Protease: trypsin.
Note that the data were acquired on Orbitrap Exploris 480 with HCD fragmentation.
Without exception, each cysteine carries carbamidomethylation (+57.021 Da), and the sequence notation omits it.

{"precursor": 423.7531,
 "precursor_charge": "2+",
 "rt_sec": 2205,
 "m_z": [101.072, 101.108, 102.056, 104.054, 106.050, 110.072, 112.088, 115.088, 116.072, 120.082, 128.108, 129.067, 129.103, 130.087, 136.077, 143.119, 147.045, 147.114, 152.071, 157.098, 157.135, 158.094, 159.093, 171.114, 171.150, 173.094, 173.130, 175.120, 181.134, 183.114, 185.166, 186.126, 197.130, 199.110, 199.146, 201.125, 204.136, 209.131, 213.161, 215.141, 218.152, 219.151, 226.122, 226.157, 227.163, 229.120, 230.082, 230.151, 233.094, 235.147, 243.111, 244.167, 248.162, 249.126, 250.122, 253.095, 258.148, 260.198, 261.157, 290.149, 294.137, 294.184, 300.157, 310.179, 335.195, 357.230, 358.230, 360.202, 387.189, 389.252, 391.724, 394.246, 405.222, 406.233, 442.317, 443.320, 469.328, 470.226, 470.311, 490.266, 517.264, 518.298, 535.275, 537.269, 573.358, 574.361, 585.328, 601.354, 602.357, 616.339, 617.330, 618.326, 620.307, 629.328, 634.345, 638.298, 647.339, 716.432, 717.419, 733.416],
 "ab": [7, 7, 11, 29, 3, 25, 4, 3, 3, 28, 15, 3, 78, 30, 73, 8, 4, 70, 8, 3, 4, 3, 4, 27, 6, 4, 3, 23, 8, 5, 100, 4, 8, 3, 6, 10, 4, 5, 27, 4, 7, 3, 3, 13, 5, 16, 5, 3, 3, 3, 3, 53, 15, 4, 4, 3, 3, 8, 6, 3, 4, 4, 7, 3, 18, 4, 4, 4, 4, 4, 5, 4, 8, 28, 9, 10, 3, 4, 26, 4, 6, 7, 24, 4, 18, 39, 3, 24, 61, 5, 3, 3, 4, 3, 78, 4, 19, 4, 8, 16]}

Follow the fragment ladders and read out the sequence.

The precursor at m/z 423.7531, charge 2+, has a neutral mass of 845.492 Da.

With water plus a proton (19.018) as the starting point, the y ladder from the C-terminus reads:
y1 147.114: +128.096 = K
y2 248.162: +101.048 = T
y3 335.195: +87.033 = S
y4 406.233: +71.038 = A
y5 535.275: +129.042 = E
y6 634.345: +99.070 = V
y7 733.416: +99.071 = V
Last y ion to whole peptide (MH+): 113.08 = L/I

Spectrum assigned to LVVEASTK (calc. 845.486 Da). The steps do not tell L from I, so the letters chosen there are not shown by the ladders.

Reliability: 0.99
Fragment assignments:
* 101.108 = imm. K
* 102.056 = imm. E
* 129.103 = y1-18
* 130.087 = y1-17
* 147.114 = y1
* 185.166 = a2
* 213.161 = b2
* 230.151 = y2-18
* 248.162 = y2
* 300.157 = int VEA
* 335.195 = y3
* 387.189 = int VEAS
* 406.233 = y4
* 517.264 = y5-18
* 535.275 = y5
* 616.339 = y6-18
* 634.345 = y6
* 733.416 = y7